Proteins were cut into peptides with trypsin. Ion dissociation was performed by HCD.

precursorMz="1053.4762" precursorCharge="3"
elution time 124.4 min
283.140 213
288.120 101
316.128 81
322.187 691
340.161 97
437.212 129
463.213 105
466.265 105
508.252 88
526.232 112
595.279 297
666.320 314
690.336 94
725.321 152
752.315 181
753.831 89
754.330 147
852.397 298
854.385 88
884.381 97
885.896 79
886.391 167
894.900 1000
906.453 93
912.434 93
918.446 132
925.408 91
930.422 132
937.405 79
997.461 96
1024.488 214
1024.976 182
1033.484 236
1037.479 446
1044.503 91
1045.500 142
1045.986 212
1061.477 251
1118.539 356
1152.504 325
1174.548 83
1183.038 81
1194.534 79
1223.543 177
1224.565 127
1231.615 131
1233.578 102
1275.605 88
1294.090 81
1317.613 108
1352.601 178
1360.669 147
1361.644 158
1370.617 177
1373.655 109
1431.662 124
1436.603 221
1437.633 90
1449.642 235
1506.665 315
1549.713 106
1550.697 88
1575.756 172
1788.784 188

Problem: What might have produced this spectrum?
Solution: {"WEEAGPPSALSSSAPGQGPEADGQWASADFR": 0.99}

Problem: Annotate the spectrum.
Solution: 894.900 (y17++) | 322.187 (y2) | 1037.479 (y9) | 1152.504 (y10) | 1506.665 (y14) | 666.320 (y6) | 852.397 (y7) | 595.279 (y5) | 1449.642 (y13) | 283.140 (internal PGQ) | 1788.784 (y17) | 1352.601 (y12) | 1223.543 (y11) | 1370.617 (b14) | 886.391 (y17-NH3++) | 725.321 (y13++) | 754.330 (y14++ isotope) | 930.422 (y18++) | 437.212 (y3) | 466.265 (internal PPSAL) | 340.161 (internal PGQG) | 925.408 (b9) | 753.831 (y14++) | 508.252 (y4) | 316.128 (b2) | 1194.534 (b12-H2O) | 885.896 (y17-H2O++)

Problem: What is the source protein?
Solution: Death-inducer obliterator 1 (DIDO1, Q9BTC0), residues 2041 to 2071.

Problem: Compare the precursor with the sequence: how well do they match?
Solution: The m/z calculates to 1053.4744, so the error is +1.7 ppm.

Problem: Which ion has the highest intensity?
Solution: That's y17++ at m/z 894.900, in other words the last 17 residues (PGQGPEADGQWASADFR), charge 2+.